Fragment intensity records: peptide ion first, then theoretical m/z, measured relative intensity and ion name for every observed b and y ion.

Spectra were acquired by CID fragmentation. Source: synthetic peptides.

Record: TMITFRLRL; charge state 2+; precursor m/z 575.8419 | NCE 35
233.095 / 29 (b2+)
279.198 / 1 (y4++)
288.203 / 5 (y2+)
346.180 / 7 (b3+)
352.732 / 2 (y5++)
401.287 / 10 (y3+)
403.256 / 6 (y6++)
432.244 / 2 (b7++)
447.227 / 8 (b4+)
459.798 / 10 (y7++)
510.295 / 100 (b8++)
525.318 / 9 (y8++)
557.388 / 43 (y4+)
594.296 / 2 (b5+)
704.457 / 3 (y5+)
750.397 / 8 (b6+)
805.504 / 5 (y6+)
863.481 / 9 (b7+)
918.588 / 3 (y7+)
1019.582 / 2 (b8+)

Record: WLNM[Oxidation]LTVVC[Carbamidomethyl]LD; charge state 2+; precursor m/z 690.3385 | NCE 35
247.129 / 5 (y2+)
300.171 / 4 (b2+)
407.159 / 63 (y3+)
414.214 / 4 (b3+)
506.228 / 49 (y4+)
561.249 / 19 (b4+)
605.296 / 67 (y5+)
674.333 / 61 (b5+)
706.344 / 20 (y6+)
775.381 / 52 (b6+)
819.428 / 4 (y7+)
874.449 / 55 (b7+)
966.463 / 2 (y8+)
973.518 / 100 (b8+)
1080.506 / 2 (y9+)
1133.548 / 16 (b9+)
1246.632 / 2 (b10+)

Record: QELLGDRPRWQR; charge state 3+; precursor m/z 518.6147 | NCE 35
152.092 / 1 (y2++)
175.119 / 5 (y1+)
245.132 / 1 (y3++)
258.108 / 4 (b2+)
303.178 / 1 (y2+)
371.193 / 14 (b3+)
371.709 / 14 (y5++)
406.717 / 1 (b7++)
449.760 / 100 (y6++)
455.243 / 5 (b8++)
484.277 / 7 (b4+)
489.257 / 5 (y3+)
507.273 / 46 (y7++)
535.784 / 9 (y8++)
541.298 / 3 (b5+)
592.326 / 12 (y9++)
645.358 / 5 (y4+)
648.868 / 31 (y10++)
656.325 / 10 (b6+)
690.363 / 12 (b11++)
713.389 / 9 (y11++)
742.411 / 3 (y5+)
812.426 / 2 (b7+)
898.512 / 1 (y6+)
909.479 / 1 (b8+)
1013.539 / 1 (y7+)

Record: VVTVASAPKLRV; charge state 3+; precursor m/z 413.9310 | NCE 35
194.139 / 1 (y3++)
199.144 / 44 (b2+)
258.187 / 1 (y4++)
274.187 / 1 (y2+)
300.192 / 4 (b3+)
342.232 / 15 (y6++)
385.748 / 2 (y7++)
387.271 / 1 (y3+)
399.260 / 1 (b4+)
427.261 / 1 (b9++)
483.803 / 1 (b10++)
521.324 / 100 (y10++)
557.329 / 1 (b6+)
561.853 / 40 (b11++)
570.859 / 20 (y11++)
612.419 / 2 (y5+)
628.366 / 1 (b7+)
683.456 / 1 (y6+)
725.419 / 1 (b8+)
770.488 / 1 (y7+)
841.525 / 1 (y8+)
940.594 / 1 (y9+)

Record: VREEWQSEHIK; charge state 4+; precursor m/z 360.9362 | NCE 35
128.592 / 2 (b2++)
133.090 / 1 (y3+++)
147.113 / 11 (y1+)
176.104 / 1 (y4+++)
193.113 / 2 (b3++)
199.132 / 7 (y3++)
205.115 / 1 (y5+++)
247.801 / 6 (y6+++)
256.177 / 19 (b2+)
257.635 / 35 (b4++)
260.197 / 11 (y2+)
263.653 / 3 (y4++)
307.169 / 87 (y5++)
309.828 / 29 (y7+++)
350.674 / 81 (b5++)
371.198 / 46 (y6++)
385.219 / 12 (b3+)
395.856 / 3 (y9+++)
397.256 / 17 (y3+)
432.211 / 9 (b10+++)
447.890 / 94 (y10+++)
458.220 / 4 (b7++)
464.238 / 100 (y7++)
514.262 / 43 (b4+)
526.298 / 4 (y4+)
528.759 / 2 (y8++)
591.270 / 2 (b9++)
593.280 / 7 (y9++)
613.330 / 10 (y5+)
700.341 / 6 (b5+)
741.389 / 1 (y6+)
915.432 / 1 (b7+)
927.468 / 1 (y7+)

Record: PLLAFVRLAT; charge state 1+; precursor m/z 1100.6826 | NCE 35
324.228 / 3 (b3+)
395.265 / 9 (b4+)
460.288 / 4 (y4+)
542.334 / 25 (b5+)
559.356 / 4 (y5+)
641.402 / 26 (b6+)
706.425 / 5 (y6+)
777.462 / 6 (y7+)
797.503 / 77 (b7+)
890.546 / 6 (y8+)
910.587 / 27 (b8+)
981.624 / 100 (b9+)
1003.630 / 4 (y9+)

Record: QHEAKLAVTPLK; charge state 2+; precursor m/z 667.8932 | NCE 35
260.197 / 6 (y2+)
266.125 / 16 (b2+)
354.195 / 2 (b6++)
357.250 / 86 (y3+)
371.247 / 3 (y7++)
389.714 / 3 (b7++)
395.167 / 18 (b3+)
435.295 / 4 (y8++)
439.248 / 3 (b8++)
458.297 / 98 (y4+)
466.204 / 10 (b4+)
470.813 / 4 (y9++)
535.334 / 12 (y10++)
538.298 / 8 (b10++)
557.366 / 26 (y5+)
594.840 / 41 (b11++)
603.864 / 54 (y11++)
628.403 / 64 (y6+)
707.383 / 4 (b6+)
741.487 / 73 (y7+)
778.421 / 8 (b7+)
869.582 / 41 (y8+)
877.489 / 20 (b8+)
940.619 / 77 (y9+)
978.537 / 22 (b9+)
1069.662 / 100 (y10+)
1075.589 / 5 (b10+)
1188.674 / 9 (b11+)
1206.720 / 4 (y11+)

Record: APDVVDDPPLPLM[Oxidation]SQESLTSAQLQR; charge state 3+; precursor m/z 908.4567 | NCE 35
272.664 / 4 (y4++)
284.124 / 2 (b3+)
303.178 / 6 (y2+)
383.193 / 7 (b4+)
416.262 / 10 (y3+)
482.261 / 3 (b5+)
502.280 / 4 (y9++)
544.320 / 18 (y4+)
566.801 / 3 (y10++)
597.288 / 11 (b6+)
615.357 / 20 (y5+)
630.831 / 14 (y11++)
674.347 / 15 (y12++)
702.389 / 35 (y6+)
712.315 / 32 (b7+)
747.865 / 8 (y13++)
803.437 / 38 (y7+)
804.406 / 18 (y14++)
809.368 / 20 (b8+)
852.933 / 61 (y15++)
916.521 / 13 (y8+)
958.001 / 9 (y17++)
1003.553 / 36 (y9+)
1006.528 / 19 (y18++)
1019.504 / 100 (b10+)
1064.041 / 1 (y19++)
1116.557 / 6 (b11+)
1121.555 / 11 (y20++)
1132.596 / 8 (y10+)
1171.089 / 8 (y21++)
1229.641 / 11 (b12+)
1260.654 / 4 (y11+)
1278.136 / 4 (y23++)
1326.663 / 2 (y24++)
1347.686 / 7 (y12+)
1376.677 / 3 (b13+)
1463.709 / 1 (b14+)
1607.806 / 1 (y14+)
1720.810 / 1 (b16+)
1920.926 / 1 (b18+)

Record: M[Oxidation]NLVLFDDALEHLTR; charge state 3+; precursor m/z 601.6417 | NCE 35
175.119 / 1 (y1+)
195.129 / 1 (y3++)
262.086 / 11 (b2+)
276.167 / 3 (y2+)
328.180 / 1 (y5++)
375.170 / 24 (b3+)
384.722 / 1 (y6++)
389.251 / 3 (y3+)
420.240 / 6 (y7++)
474.238 / 11 (b4+)
477.754 / 5 (y8++)
526.310 / 8 (y4+)
535.267 / 8 (y9++)
587.322 / 14 (b5+)
608.801 / 11 (y10++)
655.352 / 5 (y5+)
665.344 / 93 (y11++)
707.837 / 2 (b12++)
714.878 / 100 (y12++)
734.391 / 1 (b6+)
764.379 / 2 (b13++)
768.436 / 3 (y6+)
771.420 / 39 (y13++)
814.903 / 2 (b14++)
828.441 / 10 (y14++)
839.473 / 2 (y7+)
849.417 / 1 (b7+)
954.500 / 1 (y8+)
964.444 / 1 (b8+)
1035.482 / 1 (b9+)
1069.527 / 1 (y9+)
1148.566 / 1 (b10+)
1216.596 / 1 (y10+)
1277.608 / 1 (b11+)
1329.680 / 1 (y11+)

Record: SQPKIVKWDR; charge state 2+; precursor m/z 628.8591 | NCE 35
175.119 / 1 (y1+)
216.098 / 2 (b2+)
277.668 / 1 (b5++)
290.146 / 1 (y2+)
313.151 / 1 (b3+)
327.203 / 1 (b6++)
352.198 / 1 (y5++)
408.740 / 1 (y6++)
441.246 / 1 (b4+)
472.787 / 2 (y7++)
476.225 / 4 (y3+)
484.290 / 1 (b8++)
521.314 / 100 (y8++)
554.330 / 6 (b5+)
585.343 / 2 (y9++)
604.320 / 6 (y4+)
653.398 / 2 (b6+)
703.389 / 11 (y5+)
781.493 / 1 (b7+)
816.473 / 11 (y6+)
944.568 / 2 (y7+)
967.572 / 1 (b8+)
1041.620 / 21 (y8+)
1082.599 / 6 (b9+)

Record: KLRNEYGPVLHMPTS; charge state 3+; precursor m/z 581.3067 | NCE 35
207.098 / 1 (y2+)
242.186 / 3 (b2+)
304.150 / 17 (y3+)
321.190 / 1 (b5++)
343.171 / 1 (y6++)
392.705 / 2 (y7++)
398.287 / 2 (b3+)
402.722 / 6 (b6++)
431.233 / 5 (b7++)
435.191 / 5 (y4+)
441.231 / 7 (y8++)
469.742 / 3 (y9++)
479.759 / 4 (b8++)
512.330 / 5 (b4+)
529.293 / 55 (b9++)
551.273 / 5 (y10++)
572.250 / 80 (y5+)
585.835 / 1 (b10++)
641.373 / 2 (b5+)
654.365 / 29 (b11++)
685.334 / 4 (y6+)
719.885 / 100 (b12++)
750.867 / 3 (y13++)
768.411 / 5 (b13++)
784.402 / 1 (y7+)
804.436 / 4 (b6+)
807.409 / 12 (y14++)
818.935 / 12 (b14++)
861.458 / 4 (b7+)
881.455 / 3 (y8+)
938.476 / 5 (y9+)
958.510 / 3 (b8+)
1057.579 / 3 (b9+)
1101.540 / 1 (y10+)
1170.663 / 1 (b10+)

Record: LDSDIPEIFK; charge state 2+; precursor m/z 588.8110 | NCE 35
229.118 / 16 (b2+)
294.181 / 6 (y2+)
316.150 / 5 (b3+)
317.184 / 1 (y5++)
373.726 / 1 (y6++)
407.265 / 2 (y3+)
431.177 / 13 (b4+)
431.239 / 13 (y7++)
474.755 / 5 (y8++)
532.269 / 1 (y9++)
536.308 / 2 (y4+)
544.261 / 43 (b5+)
633.361 / 100 (y5+)
641.314 / 1 (b6+)
746.445 / 20 (y6+)
770.357 / 1 (b7+)
861.472 / 11 (y7+)
883.441 / 4 (b8+)
948.504 / 61 (y8+)
1030.509 / 4 (b9+)
1063.531 / 6 (y9+)